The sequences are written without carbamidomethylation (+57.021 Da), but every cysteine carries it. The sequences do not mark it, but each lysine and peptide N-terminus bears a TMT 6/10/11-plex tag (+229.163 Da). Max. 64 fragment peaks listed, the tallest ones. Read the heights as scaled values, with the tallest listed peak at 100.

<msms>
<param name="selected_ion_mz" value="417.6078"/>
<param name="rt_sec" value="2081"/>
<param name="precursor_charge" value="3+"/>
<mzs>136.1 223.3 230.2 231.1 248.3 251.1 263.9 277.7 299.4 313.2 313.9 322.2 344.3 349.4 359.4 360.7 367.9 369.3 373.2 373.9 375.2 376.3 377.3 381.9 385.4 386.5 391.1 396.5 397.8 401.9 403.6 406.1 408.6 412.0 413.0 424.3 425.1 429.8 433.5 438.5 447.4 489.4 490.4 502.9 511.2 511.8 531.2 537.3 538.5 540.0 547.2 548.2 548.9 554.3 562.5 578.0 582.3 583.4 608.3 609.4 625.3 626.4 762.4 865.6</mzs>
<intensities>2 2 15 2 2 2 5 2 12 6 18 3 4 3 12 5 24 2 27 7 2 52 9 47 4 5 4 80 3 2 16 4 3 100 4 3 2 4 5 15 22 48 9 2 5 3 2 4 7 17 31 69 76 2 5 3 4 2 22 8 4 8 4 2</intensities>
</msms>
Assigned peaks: y(1) +K (376.3), y(2) +I (489.4), y(3) +H (626.4), y(4)^2 +A (349.4), y(6) +PA (865.6), y(6)^2 (433.5), b(1) +R (386.5), b(3) +PA (554.3), b(4) +A (625.3), b(4)^2 (313.2), b(5) +H (762.4), b(5)^2 (381.9), b(6)^2 +I (438.5), b(3)-17 (537.3), y(3)-18 or b(4)-17 (608.3), p-18^3 (412.0), y(1)+i (377.3), y(2)+i (490.4)
Proposed sequence: RPAAHIK - 0.98
Calculated mass: 1249.8025 Da
Precursor mass error: -0.7 ppm
Bonds covered: 5 of 6
Species: Paratrimastix pyriformis
Neutral mass: 1249.802 Da
Residues whose order the peaks leave open: P2-A3

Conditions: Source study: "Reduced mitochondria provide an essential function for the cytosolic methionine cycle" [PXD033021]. Sampled organism(s): Paratrimastix pyriformis. Cleavage enzyme: trypsin. Instrument: Orbitrap Fusion (fragmentation by CID). Low-resolution MS/MS; allow 0.5 m/z on fragment masses.